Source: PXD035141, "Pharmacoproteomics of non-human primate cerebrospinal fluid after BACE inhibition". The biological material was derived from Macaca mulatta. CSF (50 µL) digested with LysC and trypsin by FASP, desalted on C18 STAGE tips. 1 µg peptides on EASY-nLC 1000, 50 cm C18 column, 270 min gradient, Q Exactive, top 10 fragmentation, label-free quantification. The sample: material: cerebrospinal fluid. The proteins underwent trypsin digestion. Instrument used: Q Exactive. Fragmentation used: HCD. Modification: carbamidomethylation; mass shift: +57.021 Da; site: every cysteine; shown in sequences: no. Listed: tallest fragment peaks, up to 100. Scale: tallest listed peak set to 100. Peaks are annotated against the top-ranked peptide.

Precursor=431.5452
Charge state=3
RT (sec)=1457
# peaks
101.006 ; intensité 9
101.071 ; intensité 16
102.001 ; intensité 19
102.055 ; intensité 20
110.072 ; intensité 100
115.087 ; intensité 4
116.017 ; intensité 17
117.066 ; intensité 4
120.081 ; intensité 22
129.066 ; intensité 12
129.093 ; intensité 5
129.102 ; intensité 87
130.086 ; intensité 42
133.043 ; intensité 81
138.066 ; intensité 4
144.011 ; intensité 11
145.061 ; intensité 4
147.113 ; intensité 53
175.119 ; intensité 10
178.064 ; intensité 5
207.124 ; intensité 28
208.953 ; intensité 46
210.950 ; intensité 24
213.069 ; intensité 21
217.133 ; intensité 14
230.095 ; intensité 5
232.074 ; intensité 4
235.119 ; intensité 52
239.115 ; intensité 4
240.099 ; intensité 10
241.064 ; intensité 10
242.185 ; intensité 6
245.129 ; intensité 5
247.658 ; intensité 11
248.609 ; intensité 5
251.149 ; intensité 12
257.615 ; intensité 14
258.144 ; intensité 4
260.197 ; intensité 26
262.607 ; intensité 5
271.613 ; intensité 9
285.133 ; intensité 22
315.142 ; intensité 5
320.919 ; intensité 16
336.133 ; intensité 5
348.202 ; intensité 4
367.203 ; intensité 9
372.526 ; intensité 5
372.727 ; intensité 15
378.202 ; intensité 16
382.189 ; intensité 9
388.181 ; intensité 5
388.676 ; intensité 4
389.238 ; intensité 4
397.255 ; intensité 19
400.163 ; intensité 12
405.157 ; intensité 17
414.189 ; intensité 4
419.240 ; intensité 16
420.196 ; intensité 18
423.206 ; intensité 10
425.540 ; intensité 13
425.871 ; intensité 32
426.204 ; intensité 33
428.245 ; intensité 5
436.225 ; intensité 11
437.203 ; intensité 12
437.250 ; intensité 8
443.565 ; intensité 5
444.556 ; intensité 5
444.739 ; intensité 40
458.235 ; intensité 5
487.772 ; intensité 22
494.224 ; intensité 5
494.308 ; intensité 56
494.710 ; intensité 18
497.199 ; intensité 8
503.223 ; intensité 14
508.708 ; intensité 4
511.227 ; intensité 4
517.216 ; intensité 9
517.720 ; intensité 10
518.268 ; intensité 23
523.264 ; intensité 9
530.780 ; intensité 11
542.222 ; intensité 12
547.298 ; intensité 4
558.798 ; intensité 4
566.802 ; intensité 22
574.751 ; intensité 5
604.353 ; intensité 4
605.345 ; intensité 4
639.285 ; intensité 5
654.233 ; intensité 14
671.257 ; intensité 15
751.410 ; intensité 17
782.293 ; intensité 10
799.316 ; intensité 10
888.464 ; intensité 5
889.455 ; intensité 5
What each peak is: {"147.113": "y1", "260.197": "y2", "397.255": "y3", "494.308": "y4", "247.658": "y4 2+", "751.410": "y6", "888.464": "y7", "444.739": "y7 2+", "518.268": "y8 2+", "566.802": "y9 2+", "378.202": "y9 3+", "405.157": "b3", "542.222": "b4", "271.613": "b4 2+", "671.257": "b5", "336.133": "b5 2+", "799.316": "b6", "400.163": "b6 2+", "517.216": "b8 2+", "129.102": "y1-H2O", "130.086": "y1-NH3", "242.185": "y2-H2O", "605.345": "y5-NH3", "367.203": "y6-H2O 2+", "436.225": "y7-NH3 2+", "262.607": "b4-H2O 2+", "782.293": "b6-NH3", "508.708": "b8-NH3 2+", "133.043": "a1", "230.095": "a2", "425.540": "parent-H2O 3+", "425.871": "parent-NH3 3+", "207.124": "int PH-CO", "217.133": "int PF-CO", "235.119": "int PH", "245.129": "int PF", "251.149": "int HL", "285.133": "int FH", "348.202": "int PHL", "382.189": "int PFH", "511.227": "int PFHE", "639.285": "int PFHEQ", "101.071": "Q immonium", "102.055": "E immonium", "110.072": "H immonium", "120.081": "F immonium", "426.204": "parent-NH3 3+ 13C", "517.720": "b8 2+ 13C"}
Suggested sequence: CPFHEQPHLK
How sure: 0.99
PTMs: only the fixed ones; Calculated monoisotopic mass: 1291.6132 Da; Precursor mass error: +0.5 ppm; Share of listed intensity explained: 67%; Bonds covered: 9 of 9; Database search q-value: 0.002; Observed mass: 1291.614 Da; Specificity: one end was not made by the enzyme; Stretches of unproven order: none